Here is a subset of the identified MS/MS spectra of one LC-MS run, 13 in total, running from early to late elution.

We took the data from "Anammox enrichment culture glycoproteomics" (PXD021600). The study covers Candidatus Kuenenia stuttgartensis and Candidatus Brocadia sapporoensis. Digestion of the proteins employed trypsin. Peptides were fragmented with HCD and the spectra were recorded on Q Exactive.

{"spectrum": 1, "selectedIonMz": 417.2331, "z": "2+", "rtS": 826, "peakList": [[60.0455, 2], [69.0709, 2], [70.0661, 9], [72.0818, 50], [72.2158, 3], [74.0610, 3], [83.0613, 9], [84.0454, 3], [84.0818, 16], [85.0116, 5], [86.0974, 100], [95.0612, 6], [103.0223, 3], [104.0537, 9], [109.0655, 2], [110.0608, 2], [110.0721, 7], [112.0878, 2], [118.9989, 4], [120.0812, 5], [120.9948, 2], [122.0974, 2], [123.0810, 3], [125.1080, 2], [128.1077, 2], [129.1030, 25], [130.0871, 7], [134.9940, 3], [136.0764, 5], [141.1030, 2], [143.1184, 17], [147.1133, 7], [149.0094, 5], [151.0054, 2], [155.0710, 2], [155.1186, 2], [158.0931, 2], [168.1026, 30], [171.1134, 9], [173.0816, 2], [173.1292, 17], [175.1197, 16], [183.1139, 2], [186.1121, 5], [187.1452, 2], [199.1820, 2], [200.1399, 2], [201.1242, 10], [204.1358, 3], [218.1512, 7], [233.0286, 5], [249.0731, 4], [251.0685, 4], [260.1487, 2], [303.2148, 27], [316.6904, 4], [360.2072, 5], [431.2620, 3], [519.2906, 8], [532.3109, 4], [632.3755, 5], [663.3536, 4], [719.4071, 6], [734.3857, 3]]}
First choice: VAMTGGVAK
Assignment confidence: 0.99
Competing matches: none in contention
Molecular formula: C35H64N10O11S | Backbone bonds with an ion: 6 of 8 | Taxon: Kuenenia stuttgartiensis | Observed mass: 832.452 Da | Order not shown by the fragments: G5-V7
Ions assigned:
ion	m/z
y1	147.1133
y2	218.1512
y5	431.2620
y6	532.3109
y7	663.3536
y8	734.3857
b2	171.1134
y1-H2O	129.1030
y1-NH3	130.0871
y2-H2O	200.1399
y2-NH3	201.1242
a2	143.1184
Imm-V	72.0818
Imm-T	74.0610
Imm-K-NH3	84.0818
Imm-M	104.0537

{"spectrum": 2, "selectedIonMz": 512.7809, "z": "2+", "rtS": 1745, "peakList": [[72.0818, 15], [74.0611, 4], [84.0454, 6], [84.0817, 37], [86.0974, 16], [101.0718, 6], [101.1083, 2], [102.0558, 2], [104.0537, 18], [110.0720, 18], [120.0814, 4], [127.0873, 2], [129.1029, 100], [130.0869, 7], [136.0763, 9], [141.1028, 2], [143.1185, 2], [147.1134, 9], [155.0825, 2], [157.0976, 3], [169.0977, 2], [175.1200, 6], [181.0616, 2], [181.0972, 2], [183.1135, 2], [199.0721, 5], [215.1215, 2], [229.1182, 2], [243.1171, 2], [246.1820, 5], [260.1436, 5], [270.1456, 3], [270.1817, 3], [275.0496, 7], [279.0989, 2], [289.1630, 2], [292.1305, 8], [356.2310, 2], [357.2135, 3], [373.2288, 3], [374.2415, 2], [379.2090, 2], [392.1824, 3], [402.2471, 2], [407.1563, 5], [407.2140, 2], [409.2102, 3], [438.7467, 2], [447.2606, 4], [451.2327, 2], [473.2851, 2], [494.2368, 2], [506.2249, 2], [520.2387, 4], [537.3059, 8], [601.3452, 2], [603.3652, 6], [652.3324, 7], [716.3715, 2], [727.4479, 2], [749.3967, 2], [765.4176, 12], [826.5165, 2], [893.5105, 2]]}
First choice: MKIDYQVK
Assignment confidence: 0.99
Competing matches: none in contention
Molecular formula: C46H77N11O13S | Backbone bonds with an ion: 7 of 7 | Taxon: Kuenenia stuttgartiensis | Observed mass: 1023.547 Da | Order not shown by the fragments: none
Ions assigned:
ion	m/z
y1	147.1134
y2	246.1820
y3	374.2415
y4	537.3059
y5	652.3324
y6	765.4176
y7	893.5105
y7²⁺	447.2606
b2	260.1436
b3	373.2288
y1-H2O	129.1029
y1-NH3	130.0869
y3-H2O	356.2310
y3-NH3	357.2135
y7-NH3²⁺	438.7467
b2-NH3	243.1171
int. IDY	392.1824
int. DYQ	407.1563
int. DYQV	506.2249
int. IDYQ	520.2387
Imm-V	72.0818
Imm-Q-NH3	84.0454
Imm-K-NH3	84.0817
Imm-L/I	86.0974
Imm-Q	101.0718
Imm-K	101.1083
Imm-M	104.0537
Imm-Y	136.0763
Likely interfering peptide: GVGPDQALGGR, 2+, precursor 513.77. Ions: b2 157.0976, y1 175.1200, y3 289.1630, y4 402.2471, y5 473.2851, y6 601.3452, y7 716.3715

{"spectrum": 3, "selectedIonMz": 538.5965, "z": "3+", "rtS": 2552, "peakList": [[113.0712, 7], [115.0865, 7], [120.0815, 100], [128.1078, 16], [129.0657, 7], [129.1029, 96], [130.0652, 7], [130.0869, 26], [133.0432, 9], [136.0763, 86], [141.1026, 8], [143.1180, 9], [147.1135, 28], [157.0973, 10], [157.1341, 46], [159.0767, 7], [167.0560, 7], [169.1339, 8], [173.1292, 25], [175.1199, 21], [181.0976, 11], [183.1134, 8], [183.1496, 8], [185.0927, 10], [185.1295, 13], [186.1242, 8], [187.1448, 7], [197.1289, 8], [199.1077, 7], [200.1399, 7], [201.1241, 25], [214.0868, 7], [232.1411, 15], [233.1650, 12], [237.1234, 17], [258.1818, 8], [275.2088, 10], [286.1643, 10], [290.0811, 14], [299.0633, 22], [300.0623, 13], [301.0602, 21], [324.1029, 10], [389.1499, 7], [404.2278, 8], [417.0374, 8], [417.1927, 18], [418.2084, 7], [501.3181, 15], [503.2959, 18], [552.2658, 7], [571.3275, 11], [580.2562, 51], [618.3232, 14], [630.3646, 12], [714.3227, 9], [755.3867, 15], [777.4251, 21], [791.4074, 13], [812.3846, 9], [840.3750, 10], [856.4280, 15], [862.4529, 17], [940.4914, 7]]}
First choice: VTYC(cam)EVAGMDNVKK
Assignment confidence: 0.90
Competing matches: none in contention
Molecular formula: C68H112N18O23S2 | Backbone bonds with an ion: 5 of 13 | Taxon: Kuenenia stuttgartiensis | Observed mass: 1612.768 Da | Order not shown by the fragments: V1-T2, Y3-V6, G8-V12
Ions assigned:
ion	m/z
y1	147.1135
y2	275.2088
y7	791.4074
y8	862.4529
b2	201.1241
y1-H2O	129.1029
y1-NH3	130.0869
y2-NH3	258.1818
b2-H2O	183.1134
a2	173.1292
int. C(cam)EV	389.1499
Imm-C(cam)	133.0432
Imm-Y	136.0763

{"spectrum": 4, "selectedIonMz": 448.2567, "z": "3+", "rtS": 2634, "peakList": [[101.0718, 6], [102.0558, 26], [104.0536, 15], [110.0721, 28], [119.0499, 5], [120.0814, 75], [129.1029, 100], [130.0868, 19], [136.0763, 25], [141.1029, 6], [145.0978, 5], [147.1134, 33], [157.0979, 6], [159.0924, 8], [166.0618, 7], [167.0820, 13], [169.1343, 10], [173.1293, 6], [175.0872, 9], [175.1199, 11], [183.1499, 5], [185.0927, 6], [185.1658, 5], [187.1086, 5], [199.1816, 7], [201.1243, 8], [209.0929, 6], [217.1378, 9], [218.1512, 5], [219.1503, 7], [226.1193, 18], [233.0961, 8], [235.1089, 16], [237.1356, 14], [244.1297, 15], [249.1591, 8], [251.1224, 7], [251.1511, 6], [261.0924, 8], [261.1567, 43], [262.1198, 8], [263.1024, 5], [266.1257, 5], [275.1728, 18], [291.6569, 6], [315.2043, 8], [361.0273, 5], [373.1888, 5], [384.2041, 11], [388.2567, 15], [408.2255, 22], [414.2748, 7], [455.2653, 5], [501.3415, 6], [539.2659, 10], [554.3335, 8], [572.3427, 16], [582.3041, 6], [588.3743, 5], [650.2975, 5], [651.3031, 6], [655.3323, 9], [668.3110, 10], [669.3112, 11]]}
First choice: VHFVGNTSIIGAK
Assignment confidence: 0.99
Competing matches: none in contention
Molecular formula: C61H99N17O17 | Backbone bonds with an ion: 8 of 12 | Taxon: Kuenenia stuttgartiensis | Observed mass: 1341.748 Da | Order not shown by the fragments: V1-H2, V4-T7
Ions assigned:
ion	m/z
y1	147.1134
y2	218.1512
y3	275.1728
y4	388.2567
y5	501.3415
y6	588.3743
b2	237.1356
b3	384.2041
y1-H2O	129.1029
y1-NH3	130.0868
y2-NH3	201.1243
Imm-H	110.0721
Imm-F	120.0814

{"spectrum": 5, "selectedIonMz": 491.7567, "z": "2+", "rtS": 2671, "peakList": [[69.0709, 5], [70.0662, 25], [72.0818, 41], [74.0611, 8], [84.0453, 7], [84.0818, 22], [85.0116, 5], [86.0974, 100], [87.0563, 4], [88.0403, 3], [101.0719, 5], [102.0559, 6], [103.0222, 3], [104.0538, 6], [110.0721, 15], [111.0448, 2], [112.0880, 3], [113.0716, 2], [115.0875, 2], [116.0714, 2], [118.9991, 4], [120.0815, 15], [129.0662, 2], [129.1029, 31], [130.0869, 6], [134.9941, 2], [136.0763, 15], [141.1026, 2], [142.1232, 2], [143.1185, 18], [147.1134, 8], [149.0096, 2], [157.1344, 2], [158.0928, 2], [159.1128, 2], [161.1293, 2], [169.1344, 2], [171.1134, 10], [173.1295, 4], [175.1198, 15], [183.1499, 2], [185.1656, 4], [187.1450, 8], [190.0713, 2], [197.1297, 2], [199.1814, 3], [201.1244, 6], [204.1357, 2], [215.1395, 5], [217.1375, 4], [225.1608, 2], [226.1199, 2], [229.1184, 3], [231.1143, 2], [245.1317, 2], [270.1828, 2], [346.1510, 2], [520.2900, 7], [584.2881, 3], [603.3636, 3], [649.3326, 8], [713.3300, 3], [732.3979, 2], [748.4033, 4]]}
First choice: GLVEYVM(ox)R
Assignment confidence: 0.90
Competing matches: none in contention
Molecular formula: C43H71N11O13S | Backbone bonds with an ion: 4 of 7 | Observed mass: 981.499 Da | Order not shown by the fragments: G1-L2, Y5-M7
Ions assigned:
ion	m/z
y1	175.1198
y4	584.2881
y5	713.3300
b2	171.1134
b3	270.1828
y1-NH3	158.0928
y4-CH4SO	520.2900
y5-CH4SO	649.3326
y6-CH4SO	748.4033
a2	143.1185
int. VE-CO	201.1244
int. VE	229.1184
Imm-V	72.0818
Imm-E-H2O	84.0453
Imm-L/I	86.0974
Imm-E	102.0559
Imm-M	104.0538
Imm-R-NH3	112.0880
Imm-Y	136.0763

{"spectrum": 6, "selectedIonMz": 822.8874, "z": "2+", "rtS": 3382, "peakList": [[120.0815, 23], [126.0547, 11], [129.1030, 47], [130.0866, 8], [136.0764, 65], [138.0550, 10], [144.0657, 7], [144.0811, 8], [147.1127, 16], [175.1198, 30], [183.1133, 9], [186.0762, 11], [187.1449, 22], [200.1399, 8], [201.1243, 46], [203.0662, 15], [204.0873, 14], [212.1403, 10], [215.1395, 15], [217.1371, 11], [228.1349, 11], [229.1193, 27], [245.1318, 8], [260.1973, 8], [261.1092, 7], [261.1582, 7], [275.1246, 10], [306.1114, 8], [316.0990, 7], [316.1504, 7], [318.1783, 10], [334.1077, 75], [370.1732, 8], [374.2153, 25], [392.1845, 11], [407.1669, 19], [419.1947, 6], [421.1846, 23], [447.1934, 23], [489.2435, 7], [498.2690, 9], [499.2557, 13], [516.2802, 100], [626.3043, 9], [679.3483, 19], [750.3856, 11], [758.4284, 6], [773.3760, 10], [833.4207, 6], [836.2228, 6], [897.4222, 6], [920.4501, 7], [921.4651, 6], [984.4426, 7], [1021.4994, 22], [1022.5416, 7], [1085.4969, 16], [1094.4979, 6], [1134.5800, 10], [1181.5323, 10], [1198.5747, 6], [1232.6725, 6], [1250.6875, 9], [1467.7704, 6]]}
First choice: SDMLITSM(ox)AYPTGNK
Assignment confidence: 0.99
Competing matches: none in contention
Molecular formula: C69H113N17O25S2 | Backbone bonds with an ion: 12 of 14 | Observed mass: 1643.760 Da | Order not shown by the fragments: S1-D2, P11-T12
Ions assigned:
ion	m/z
y1	147.1127
y2	261.1582
y3	318.1783
y5	516.2802
y6	679.3483
y7	750.3856
y8	897.4222
y9	984.4426
y10	1085.4969
y11	1198.5747
b2	203.0662
b3	334.1077
b4	447.1934
y1-H2O	129.1030
y1-NH3	130.0866
y5-H2O	498.2690
y5-NH3	499.2557
y8-CH4SO	833.4207
y9-CH4SO	920.4501
y10-CH4SO	1021.4994
y11-CH4SO	1134.5800
y11-NH3	1181.5323
b3-H2O	316.0990
a3	306.1114
a4	419.1947
int. IT-CO	187.1449
int. IT	215.1395
int. ML-CO	217.1371
int. ML	245.1318
int. PTGN	370.1732
Imm-Y	136.0764

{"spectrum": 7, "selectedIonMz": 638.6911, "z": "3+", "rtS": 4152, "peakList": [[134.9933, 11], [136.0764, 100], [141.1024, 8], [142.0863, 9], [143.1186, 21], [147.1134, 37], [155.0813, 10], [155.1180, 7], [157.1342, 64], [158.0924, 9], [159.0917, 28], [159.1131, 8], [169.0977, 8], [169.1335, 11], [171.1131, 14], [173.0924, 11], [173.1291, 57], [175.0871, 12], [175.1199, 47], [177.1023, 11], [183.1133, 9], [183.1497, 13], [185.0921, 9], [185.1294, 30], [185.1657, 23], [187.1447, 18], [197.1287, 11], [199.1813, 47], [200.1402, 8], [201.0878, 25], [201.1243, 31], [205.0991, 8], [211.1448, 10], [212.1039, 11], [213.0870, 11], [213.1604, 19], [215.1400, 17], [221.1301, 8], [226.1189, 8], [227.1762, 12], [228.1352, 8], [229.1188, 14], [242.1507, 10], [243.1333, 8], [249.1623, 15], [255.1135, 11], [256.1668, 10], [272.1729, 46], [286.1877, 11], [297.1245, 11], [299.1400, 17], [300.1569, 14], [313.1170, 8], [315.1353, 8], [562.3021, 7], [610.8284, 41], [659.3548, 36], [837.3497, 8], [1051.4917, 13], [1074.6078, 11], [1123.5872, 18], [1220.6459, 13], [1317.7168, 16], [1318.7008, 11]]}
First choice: ALAEVLPPPNKFPYTTR
Assignment confidence: 0.90
Competing matches: none in contention
Molecular formula: C90H140N22O24 | Backbone bonds with an ion: 6 of 16 | Taxon: Kuenenia stuttgartiensis | Observed mass: 1913.051 Da | Order not shown by the fragments: A1-L2, E4-L6, P9-T16
Ions assigned:
ion	m/z
y1	175.1199
y9	1123.5872
y9²⁺	562.3021
y10	1220.6459
y10²⁺	610.8284
y11²⁺	659.3548
b2	185.1294
b3	256.1668
y1-NH3	158.0924
a2	157.1342
int. AEV	300.1569
Imm-Y	136.0764

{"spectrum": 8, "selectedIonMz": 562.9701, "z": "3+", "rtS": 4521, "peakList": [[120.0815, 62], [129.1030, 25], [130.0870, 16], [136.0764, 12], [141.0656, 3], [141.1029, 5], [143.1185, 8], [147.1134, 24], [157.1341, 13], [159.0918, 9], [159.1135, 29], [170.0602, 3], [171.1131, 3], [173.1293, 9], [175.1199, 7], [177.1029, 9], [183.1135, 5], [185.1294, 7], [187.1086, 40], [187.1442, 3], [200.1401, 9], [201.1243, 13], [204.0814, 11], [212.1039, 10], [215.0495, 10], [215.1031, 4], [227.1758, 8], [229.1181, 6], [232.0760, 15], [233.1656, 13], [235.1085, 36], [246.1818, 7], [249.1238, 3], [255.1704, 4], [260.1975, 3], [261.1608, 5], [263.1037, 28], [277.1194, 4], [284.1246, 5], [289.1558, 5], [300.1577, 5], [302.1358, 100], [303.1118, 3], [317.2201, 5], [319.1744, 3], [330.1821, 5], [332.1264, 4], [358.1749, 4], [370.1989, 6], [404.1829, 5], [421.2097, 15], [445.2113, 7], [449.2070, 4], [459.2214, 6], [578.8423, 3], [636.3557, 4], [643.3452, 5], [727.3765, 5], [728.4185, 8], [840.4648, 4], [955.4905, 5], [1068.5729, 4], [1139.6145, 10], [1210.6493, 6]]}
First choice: AC(cam)AIDLAGRDVLDAVK
Assignment confidence: 0.90
Competing matches: none in contention
Molecular formula: C71H123N21O24S | Backbone bonds with an ion: 7 of 15 | Taxon: Kuenenia stuttgartiensis | Observed mass: 1685.888 Da | Order not shown by the fragments: A1-C2, L6-D13
Ions assigned:
ion	m/z
y1	147.1134
y2	246.1818
y3	317.2201
y3²⁺	159.1135
y11²⁺	578.8423
y12²⁺	636.3557
y14²⁺	728.4185
b2	232.0760
b3	303.1118
y1-H2O	129.1030
y1-NH3	130.0870
a2	204.0814

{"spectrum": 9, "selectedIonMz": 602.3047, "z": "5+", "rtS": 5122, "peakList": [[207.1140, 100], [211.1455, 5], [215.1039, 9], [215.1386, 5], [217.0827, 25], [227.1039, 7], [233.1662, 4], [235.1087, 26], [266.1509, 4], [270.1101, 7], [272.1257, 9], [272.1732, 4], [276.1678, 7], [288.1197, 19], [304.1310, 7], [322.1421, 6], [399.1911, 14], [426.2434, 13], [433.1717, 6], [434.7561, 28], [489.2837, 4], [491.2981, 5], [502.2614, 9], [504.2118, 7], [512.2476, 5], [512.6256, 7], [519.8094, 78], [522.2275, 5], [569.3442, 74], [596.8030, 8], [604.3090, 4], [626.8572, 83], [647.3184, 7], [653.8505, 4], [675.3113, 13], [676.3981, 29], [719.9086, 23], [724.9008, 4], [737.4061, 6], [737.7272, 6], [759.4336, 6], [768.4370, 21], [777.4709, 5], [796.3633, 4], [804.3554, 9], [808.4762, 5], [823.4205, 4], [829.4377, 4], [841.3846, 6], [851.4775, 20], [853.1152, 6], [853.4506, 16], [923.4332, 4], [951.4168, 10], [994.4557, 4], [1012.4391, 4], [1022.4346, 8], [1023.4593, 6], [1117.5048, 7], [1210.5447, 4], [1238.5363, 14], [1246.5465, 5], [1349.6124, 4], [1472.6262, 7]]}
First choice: SFSEAFEYREPEPSVDVGLPLRPTER
Assignment confidence: 0.99
Competing matches: none in contention
Molecular formula: C134H203N35O44 | Backbone bonds with an ion: 15 of 25 | Taxon: Kuenenia stuttgartiensis | Observed mass: 3006.487 Da | Order not shown by the fragments: S1-F2, F6-R9, P11-E12, P20-R22, P23-R26
Ions assigned:
ion	m/z
y4	502.2614
y7²⁺	434.7561
y8²⁺	491.2981
y9²⁺	519.8094
y10²⁺	569.3442
y11²⁺	626.8572
y12²⁺	676.3981
y13²⁺	719.9086
y14²⁺	768.4370
y14³⁺	512.6256
y21³⁺	829.4377
y22³⁺	853.1152
b2	235.1087
b3	322.1421
b5	522.2275
b9	1117.5048
b10	1246.5465
b12	1472.6262
y7-NH3	851.4775
y7-NH3²⁺	426.2434
y14-H2O²⁺	759.4336
b3-H2O	304.1310
b4-H2O	433.1717
b5-H2O	504.2118
a2	207.1140
int. LP	211.1455
int. VD	215.1039
int. SE	217.0827
int. EP	227.1039
int. SEA-H2O	270.1101
int. DVG	272.1257
int. SEA	288.1197
int. PSVD	399.1911
int. REPE	512.2476
y22³⁺ isotope	853.4506

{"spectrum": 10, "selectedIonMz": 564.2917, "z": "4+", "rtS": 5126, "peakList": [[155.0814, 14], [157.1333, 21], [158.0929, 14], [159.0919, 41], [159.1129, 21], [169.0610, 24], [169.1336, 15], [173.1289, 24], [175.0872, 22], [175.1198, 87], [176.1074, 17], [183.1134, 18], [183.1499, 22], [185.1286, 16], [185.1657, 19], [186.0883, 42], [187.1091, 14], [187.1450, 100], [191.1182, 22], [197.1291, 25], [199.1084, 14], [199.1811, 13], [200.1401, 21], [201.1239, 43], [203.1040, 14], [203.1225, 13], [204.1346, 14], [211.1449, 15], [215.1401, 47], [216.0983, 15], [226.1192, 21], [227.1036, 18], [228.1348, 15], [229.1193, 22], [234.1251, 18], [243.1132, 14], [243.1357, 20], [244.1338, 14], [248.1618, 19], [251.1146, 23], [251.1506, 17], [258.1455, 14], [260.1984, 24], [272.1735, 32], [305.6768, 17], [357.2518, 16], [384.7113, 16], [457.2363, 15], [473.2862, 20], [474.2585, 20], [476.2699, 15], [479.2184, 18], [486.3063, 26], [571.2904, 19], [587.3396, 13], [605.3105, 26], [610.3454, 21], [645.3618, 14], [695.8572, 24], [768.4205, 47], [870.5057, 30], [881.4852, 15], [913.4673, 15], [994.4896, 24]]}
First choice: ANFTESVDKYFALGTHLNAR
Assignment confidence: 0.90
Competing matches: none in contention
Molecular formula: C101H152N28O31 | Backbone bonds with an ion: 5 of 19 | Observed mass: 2253.138 Da | Order not shown by the fragments: A1-N2, F3-L13, G14-T15, L17-A19
Ions assigned:
ion	m/z
y1	175.1198
y4	473.2862
y5	610.3454
y5²⁺	305.6768
y7	768.4205
y7²⁺	384.7113
b2	186.0883
b2-NH3	169.0610
a2	158.0929

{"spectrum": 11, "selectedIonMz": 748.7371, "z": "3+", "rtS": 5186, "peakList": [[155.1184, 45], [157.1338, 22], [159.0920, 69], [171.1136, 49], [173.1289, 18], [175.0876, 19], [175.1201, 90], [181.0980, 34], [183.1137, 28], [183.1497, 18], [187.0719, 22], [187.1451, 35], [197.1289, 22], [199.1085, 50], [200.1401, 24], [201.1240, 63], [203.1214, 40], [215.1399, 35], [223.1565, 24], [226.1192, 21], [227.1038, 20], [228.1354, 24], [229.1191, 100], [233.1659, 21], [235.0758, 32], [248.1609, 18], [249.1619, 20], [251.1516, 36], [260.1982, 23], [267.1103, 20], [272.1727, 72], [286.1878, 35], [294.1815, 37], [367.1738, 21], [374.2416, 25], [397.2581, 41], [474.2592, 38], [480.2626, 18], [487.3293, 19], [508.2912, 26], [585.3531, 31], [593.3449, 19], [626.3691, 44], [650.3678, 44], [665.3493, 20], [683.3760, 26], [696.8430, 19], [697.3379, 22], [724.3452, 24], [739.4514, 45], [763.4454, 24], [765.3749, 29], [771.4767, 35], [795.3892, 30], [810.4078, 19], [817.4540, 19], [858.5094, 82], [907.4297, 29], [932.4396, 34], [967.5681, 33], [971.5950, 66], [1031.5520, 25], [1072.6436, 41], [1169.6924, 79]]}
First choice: AAIKEHLFGYM(ox)DLLTQHIK
Assignment confidence: 0.90
Competing matches: none in contention
Molecular formula: C103H162N26O28S | Backbone bonds with an ion: 8 of 18 | Taxon: Kuenenia stuttgartiensis | Observed mass: 2243.189 Da | Order not shown by the fragments: A1-H6, F8-M11, T15-Q16, I18-K19
Ions assigned:
ion	m/z
y2	260.1982
y3	397.2581
y5	626.3691
y6	739.4514
y8	967.5681
b6	650.3678
b7	763.4454
b12²⁺	696.8430
y4-NH3	508.2912
Likely interfering peptide: IDVPTLSGNIIQVK, 2+, precursor 748.94. Ions: b2 229.1191, y3 374.2416, y4 487.3293, y7 771.4767, y8 858.5094, y9 971.5950, y10 1072.6436, y11 1169.6924

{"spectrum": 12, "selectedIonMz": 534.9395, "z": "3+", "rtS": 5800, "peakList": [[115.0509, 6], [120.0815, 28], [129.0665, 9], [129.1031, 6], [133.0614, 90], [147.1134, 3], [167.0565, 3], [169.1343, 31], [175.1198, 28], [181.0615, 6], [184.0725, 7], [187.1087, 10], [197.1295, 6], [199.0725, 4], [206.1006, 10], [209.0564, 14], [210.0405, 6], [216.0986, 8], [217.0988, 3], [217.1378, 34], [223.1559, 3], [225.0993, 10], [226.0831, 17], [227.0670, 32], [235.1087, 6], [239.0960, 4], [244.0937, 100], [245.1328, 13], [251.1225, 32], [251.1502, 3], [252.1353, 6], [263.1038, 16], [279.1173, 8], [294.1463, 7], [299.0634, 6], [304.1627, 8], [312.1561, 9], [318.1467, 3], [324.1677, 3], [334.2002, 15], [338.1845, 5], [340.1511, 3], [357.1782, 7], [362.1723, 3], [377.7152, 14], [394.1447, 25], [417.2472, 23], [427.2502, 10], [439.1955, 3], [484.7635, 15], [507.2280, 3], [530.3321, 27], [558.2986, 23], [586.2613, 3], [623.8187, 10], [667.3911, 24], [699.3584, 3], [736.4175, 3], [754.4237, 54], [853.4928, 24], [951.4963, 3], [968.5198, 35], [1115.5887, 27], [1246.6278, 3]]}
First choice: DQIMFDVSHILER
Assignment confidence: 0.99
Competing matches: none in contention
Molecular formula: C70H111N19O22S | Backbone bonds with an ion: 11 of 12 | Taxon: Kuenenia stuttgartiensis | Observed mass: 1601.797 Da | Order not shown by the fragments: D1-Q2
Ions assigned:
ion	m/z
y1	175.1198
y2	304.1627
y3	417.2472
y4	530.3321
y5	667.3911
y5²⁺	334.2002
y6	754.4237
y6²⁺	377.7152
y7	853.4928
y7²⁺	427.2502
y8	968.5198
y8²⁺	484.7635
y9	1115.5887
y9²⁺	558.2986
y10	1246.6278
y10²⁺	623.8187
b2	244.0937
b3	357.1782
y6-H2O	736.4175
y8-NH3	951.4963
b2-H2O	226.0831
b2-NH3	227.0670
b3-NH3	340.1511
a2	216.0986
int. VS	187.1087
int. IM-CO	217.1378
int. HI-CO	223.1559
int. SH	225.0993
int. FD-CO	235.1087
int. IM	245.1328
int. MF-CO	251.1225
int. HI	251.1502
int. FD	263.1038
int. MF	279.1173
int. VSH	324.1677
int. SHI	338.1845
int. FDV	362.1723
int. MFD	394.1447
int. DVSH	439.1955
int. IMFD	507.2280
Imm-F	120.0815

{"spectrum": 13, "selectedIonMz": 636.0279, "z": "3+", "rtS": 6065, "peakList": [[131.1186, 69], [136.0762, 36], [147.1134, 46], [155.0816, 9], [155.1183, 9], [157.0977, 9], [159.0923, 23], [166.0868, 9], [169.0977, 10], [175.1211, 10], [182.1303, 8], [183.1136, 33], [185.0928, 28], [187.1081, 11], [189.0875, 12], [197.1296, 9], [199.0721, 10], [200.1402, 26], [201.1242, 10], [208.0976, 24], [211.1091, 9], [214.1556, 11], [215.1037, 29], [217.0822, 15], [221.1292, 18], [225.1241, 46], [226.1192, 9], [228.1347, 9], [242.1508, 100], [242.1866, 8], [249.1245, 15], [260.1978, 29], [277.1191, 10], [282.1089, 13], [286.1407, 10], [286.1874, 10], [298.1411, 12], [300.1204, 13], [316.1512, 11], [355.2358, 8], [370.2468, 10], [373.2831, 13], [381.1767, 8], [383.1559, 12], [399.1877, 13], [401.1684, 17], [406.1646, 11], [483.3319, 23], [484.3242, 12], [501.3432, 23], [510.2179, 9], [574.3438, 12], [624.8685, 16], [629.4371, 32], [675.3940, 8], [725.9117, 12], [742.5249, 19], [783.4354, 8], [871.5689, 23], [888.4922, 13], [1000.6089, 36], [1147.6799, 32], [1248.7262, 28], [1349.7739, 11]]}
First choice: IQVDTTTFEEIKQLLK
Assignment confidence: 0.99
Competing matches: none in contention
Molecular formula: C86H144N20O28 | Backbone bonds with an ion: 14 of 15 | Taxon: Kuenenia stuttgartiensis | Observed mass: 1905.062 Da | Order not shown by the fragments: I1-Q2
Ions assigned:
ion	m/z
y1	147.1134
y2	260.1978
y3	373.2831
y4	501.3432
y5	629.4371
y6	742.5249
y7	871.5689
y8	1000.6089
y9	1147.6799
y9²⁺	574.3438
y10	1248.7262
y10²⁺	624.8685
y11	1349.7739
y11²⁺	675.3940
y12²⁺	725.9117
y13²⁺	783.4354
b2	242.1508
y2-H2O	242.1866
y4-H2O	483.3319
b2-NH3	225.1241
a2	214.1556
int. VD-CO	187.1081
int. DT-CO	189.0875
int. DT-H2O	199.0721
int. QV-CO	200.1402
int. VD	215.1037
int. DT	217.0822
int. TF-CO	221.1292
int. QV	228.1347
int. TF	249.1245
int. FE	277.1191
int. VDT-H2O	298.1411
int. VDT	316.1512
int. QLL	355.2358
int. IKQ	370.2468
int. FEE	406.1646